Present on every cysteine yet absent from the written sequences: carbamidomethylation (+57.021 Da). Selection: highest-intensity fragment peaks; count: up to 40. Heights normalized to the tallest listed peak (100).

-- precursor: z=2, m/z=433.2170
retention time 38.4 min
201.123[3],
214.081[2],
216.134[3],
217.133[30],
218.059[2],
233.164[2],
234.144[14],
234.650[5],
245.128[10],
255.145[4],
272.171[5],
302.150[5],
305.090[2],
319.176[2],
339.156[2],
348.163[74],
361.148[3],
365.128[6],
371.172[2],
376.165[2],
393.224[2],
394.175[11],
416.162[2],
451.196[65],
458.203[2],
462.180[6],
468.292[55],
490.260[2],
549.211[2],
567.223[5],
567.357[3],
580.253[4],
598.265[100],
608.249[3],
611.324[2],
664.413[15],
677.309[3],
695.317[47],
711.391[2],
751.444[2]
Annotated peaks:
- 234.144: y2 +SK
- 394.175: y3 +C
- 451.196: y4 +G
- 598.265: y5 +F
- 695.317: y6 +P
- 348.163: y6++
- 216.134: y2-H2O
- 376.165: y3-H2O
- 580.253: y5-H2O
- 677.309: y6-H2O
- 339.156: y6-H2O++
- 217.133: int PF-CO
- 218.059: int GC
- 245.128: int PF
- 302.150: int PFG
- 305.090: int GCS
- 365.128: int FGC
- 462.180: int PFGC
- 549.211: int PFGCS
Call: GLPFGCSK (high)
Mods: only the fixed ones; Error: +3.5 ppm; Cleavages seen: 5 of 7; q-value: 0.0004
Likely interfering peptide: LSPVPVPR (2+), giving b2 201.123, y2 272.171, y4 468.292, y5 567.357, y6 664.413, y7 751.444

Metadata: In terms of species, the sample is from Homo sapiens. Sample conditions: strain: HEK293T; material: cells; genotype: wild type. The digestion used trypsin. How were the spectra acquired? On Q Exactive, using HCD.